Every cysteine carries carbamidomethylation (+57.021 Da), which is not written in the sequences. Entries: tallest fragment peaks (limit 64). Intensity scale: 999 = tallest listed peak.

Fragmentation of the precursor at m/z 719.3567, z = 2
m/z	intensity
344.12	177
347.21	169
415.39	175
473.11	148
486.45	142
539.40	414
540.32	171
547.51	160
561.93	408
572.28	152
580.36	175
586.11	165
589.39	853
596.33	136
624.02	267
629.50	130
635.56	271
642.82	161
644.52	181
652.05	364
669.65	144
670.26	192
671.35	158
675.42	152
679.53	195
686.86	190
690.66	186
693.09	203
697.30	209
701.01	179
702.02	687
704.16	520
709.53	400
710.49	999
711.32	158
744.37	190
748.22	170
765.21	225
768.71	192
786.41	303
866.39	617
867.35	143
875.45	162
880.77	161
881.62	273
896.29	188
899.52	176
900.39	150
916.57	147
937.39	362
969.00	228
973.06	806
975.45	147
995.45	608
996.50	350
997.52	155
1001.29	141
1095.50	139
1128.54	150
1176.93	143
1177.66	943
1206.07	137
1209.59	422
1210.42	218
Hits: {"VEDVETLLNDYK": "99%"}
PTMs: none
Calculated monoisotopic mass: 1436.7035 Da
Explained intensity: 31%
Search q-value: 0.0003
From protein: VPS9 domain-containing protein (KP509_04G053400, A0A8T2V0F3)
Location: 335-346
Organism: Ceratopteris richardii
Order not fixed by the main ion series: V1-E2, N9-D10, Y11-K12
Matched peaks:
| m/z | ion |
|---|---|
| 539.40 | y(4) |
| 652.05 | y(5) |
| 765.21 | y(6) |
| 866.39 | y(7) |
| 995.45 | y(8) |
| 1209.59 | y(10) |
| 344.12 | b(3) |
| 572.28 | b(5) |
| 786.41 | b(7) |
| 899.52 | b(8) |
| 1128.54 | b(10) |
| 710.49 | parent-H2O²⁺ |
| 540.32 | y(4) iso1 |
| 867.35 | y(7) iso1 |
| 996.50 | y(8) iso1 |
| 1210.42 | y(10) iso1 |

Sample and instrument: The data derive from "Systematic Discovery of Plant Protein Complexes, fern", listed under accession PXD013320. Taxon: Ceratopteris richardii. The sample: run type: fraction series; material: frond extract; extract: native extract, size exclusion chromatography. Proteolysis: trypsin. MS instrument: Orbitrap Fusion. MS2 resolution: low (0.5 m/z tolerance).